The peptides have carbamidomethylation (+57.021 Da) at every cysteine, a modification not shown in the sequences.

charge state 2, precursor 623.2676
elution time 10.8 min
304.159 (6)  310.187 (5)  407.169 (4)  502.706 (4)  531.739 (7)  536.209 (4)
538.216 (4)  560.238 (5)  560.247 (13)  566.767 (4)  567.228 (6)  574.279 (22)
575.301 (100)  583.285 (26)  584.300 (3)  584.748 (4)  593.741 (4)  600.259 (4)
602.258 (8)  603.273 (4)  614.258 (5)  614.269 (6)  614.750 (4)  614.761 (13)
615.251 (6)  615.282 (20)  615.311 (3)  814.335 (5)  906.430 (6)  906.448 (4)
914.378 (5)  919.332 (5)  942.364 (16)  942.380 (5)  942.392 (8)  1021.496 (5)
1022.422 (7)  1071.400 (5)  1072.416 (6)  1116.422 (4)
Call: LGRY[+79.9663]NEEER 99%
PTMs: phosphorylation on Y4 | Molecular formula: C48H77N16O21P | Cleavages seen: 5 of 8 | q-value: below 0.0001 | Organism: Homo sapiens | Neutral mass: 1244.521 Da | Residues whose order the peaks leave open: L1-G2, Y4-E6
Peak assignments:
- y2, 304.16
- b3-NH3, 310.19
- b6(2+), 407.17
- b8(2+), 536.21
- y7(2+), 538.22
- parent-H3PO4(2+), 574.28
- parent-H2O(2+), 614.26
- parent-NH3(2+), 614.75
- a7, 914.38
- y6, 919.33
- b7, 942.36
- b8, 1071.40

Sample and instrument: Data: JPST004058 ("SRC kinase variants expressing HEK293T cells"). The sample derives from Homo sapiens. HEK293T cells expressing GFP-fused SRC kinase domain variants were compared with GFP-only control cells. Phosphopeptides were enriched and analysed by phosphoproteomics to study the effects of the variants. enzyme=trypsin.